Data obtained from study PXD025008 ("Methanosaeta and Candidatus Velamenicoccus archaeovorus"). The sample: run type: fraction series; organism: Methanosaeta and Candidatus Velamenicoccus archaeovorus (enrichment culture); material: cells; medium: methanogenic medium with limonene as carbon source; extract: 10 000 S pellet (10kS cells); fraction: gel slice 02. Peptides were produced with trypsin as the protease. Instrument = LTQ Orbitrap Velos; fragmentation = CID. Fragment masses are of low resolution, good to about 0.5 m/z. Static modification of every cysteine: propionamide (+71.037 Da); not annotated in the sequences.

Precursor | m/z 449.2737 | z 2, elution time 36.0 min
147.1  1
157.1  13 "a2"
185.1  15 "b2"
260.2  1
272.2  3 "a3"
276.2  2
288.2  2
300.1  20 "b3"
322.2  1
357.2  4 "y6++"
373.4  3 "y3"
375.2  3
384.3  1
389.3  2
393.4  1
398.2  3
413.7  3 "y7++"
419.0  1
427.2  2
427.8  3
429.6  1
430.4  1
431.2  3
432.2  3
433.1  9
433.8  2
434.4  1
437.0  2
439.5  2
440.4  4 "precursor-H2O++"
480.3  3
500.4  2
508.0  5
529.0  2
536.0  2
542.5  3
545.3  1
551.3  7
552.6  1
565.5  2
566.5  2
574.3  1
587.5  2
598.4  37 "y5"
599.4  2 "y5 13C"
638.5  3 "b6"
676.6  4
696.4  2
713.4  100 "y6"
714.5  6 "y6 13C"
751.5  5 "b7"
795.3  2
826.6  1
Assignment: ALDPQILK - 99%
PTMs: none
Calculated monoisotopic mass: 896.5331 Da
Error: -0.3 ppm
Share of listed intensity explained: 71%
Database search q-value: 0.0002
Observed mass: 896.533 Da